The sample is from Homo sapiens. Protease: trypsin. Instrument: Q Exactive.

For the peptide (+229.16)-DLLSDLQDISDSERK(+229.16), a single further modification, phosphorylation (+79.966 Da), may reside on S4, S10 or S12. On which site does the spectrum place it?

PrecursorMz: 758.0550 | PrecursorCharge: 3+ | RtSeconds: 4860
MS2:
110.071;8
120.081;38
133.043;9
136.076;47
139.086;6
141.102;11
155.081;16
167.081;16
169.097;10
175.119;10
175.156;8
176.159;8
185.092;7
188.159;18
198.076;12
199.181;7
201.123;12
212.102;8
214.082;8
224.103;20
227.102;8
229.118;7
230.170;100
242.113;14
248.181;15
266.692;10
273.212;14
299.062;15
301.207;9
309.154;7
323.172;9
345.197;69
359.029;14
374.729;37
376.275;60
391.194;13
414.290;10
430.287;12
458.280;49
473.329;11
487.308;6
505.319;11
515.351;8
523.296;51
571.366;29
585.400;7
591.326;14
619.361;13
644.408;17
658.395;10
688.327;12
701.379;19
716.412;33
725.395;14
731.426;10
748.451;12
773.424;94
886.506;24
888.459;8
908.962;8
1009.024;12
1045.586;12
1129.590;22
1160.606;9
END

With the modification at S10, the peptide reads (+229.16)-DLLSDLQDIS(+79.97)DSERK(+229.16). The site that agrees with y4 2+ at 374.729 and y4 at 748.451 is S10 and not S12. Localization to S10 is in line with b5 at 773.424, b6 at 886.506 and b8 at 1129.590; localization to S4 is not.

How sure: 0.99
Assigned peaks: internal LS = 201.123, internal DL = 229.118, tag ion = 230.170, y2 2+ = 266.692, b1 = 345.197, y4 2+ = 374.729, y1 = 376.275, a2 = 430.287, b2 = 458.280, y2-NH3 = 515.351, y7-H3PO4 2+ = 523.296, b3 = 571.366, b4 = 658.395, y10-H3PO4 2+ = 701.379, p-H3PO4 3+ = 725.395, y4-NH3 = 731.426, y4 = 748.451, b5 = 773.424, b6 = 886.506, y7-H3PO4 = 1045.586, b8 = 1129.590, y8-H3PO4 = 1160.606